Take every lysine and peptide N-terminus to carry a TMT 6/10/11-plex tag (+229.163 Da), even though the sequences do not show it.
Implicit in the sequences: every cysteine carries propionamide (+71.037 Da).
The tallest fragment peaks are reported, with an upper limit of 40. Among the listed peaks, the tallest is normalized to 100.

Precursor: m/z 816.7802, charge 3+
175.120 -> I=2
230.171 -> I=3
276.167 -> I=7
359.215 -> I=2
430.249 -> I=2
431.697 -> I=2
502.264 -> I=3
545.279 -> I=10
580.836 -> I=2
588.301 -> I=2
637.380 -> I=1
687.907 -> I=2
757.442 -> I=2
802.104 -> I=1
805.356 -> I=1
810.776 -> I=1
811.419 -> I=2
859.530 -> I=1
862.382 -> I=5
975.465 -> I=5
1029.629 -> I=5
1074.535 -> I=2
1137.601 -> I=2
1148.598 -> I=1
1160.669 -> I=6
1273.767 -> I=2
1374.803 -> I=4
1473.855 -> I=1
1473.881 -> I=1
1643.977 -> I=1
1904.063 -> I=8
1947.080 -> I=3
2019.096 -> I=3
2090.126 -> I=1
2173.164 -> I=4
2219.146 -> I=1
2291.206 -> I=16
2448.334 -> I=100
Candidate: EAN(deam)MEGIVTIMGLKPETR [99%]
Formula: C100[13C]8H184N24[15N]2O33S2; Monoisotopic mass: 2447.3170 Da; Mass error: +0.7 ppm; Intensity explained: 87%; Cleavages seen: 14 of 17; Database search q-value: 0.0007; Protein: Neural cell adhesion molecule 1 (Ncam1, P13595); Taxon: Mus musculus; Observed mass: 2447.319 Da
Assignments: 2448.334 is p; 545.279 is b3; 1904.063 is y15; 276.167 is y2; 1160.669 is y8; 1029.629 is y7; 862.382 is b6; 975.465 is b7; 2173.164 is b16; 1374.803 is y10; 502.264 is y4; 230.171 is whole tag; 1947.080 is b14; 2019.096 is y16; 175.120 is y1; 1273.767 is y9; 1137.601 is b17^2; 359.215 is b1; 687.907 is y10^2; 580.836 is y8^2; 1074.535 is b8; 430.249 is b2; 810.776 is p-H2O^3; 859.530 is y5; 2090.126 is y17; 1473.855 is y11; 805.356 is b5; 1643.977 is y13; 637.380 is y9^2

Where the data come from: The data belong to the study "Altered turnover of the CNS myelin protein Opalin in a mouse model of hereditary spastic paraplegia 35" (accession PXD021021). The sample was prepared from Mus musculus. Conditions of this sample: material: brain myelin; mixed conditions: wild type and FA2H knockout at 6, 13 and 17 months. The sample was digested using trypsin. Mass spectrometer used: LTQ Orbitrap Velos. Fragment m/z values are singly charged equivalents where a charge could be assigned, and as recorded otherwise.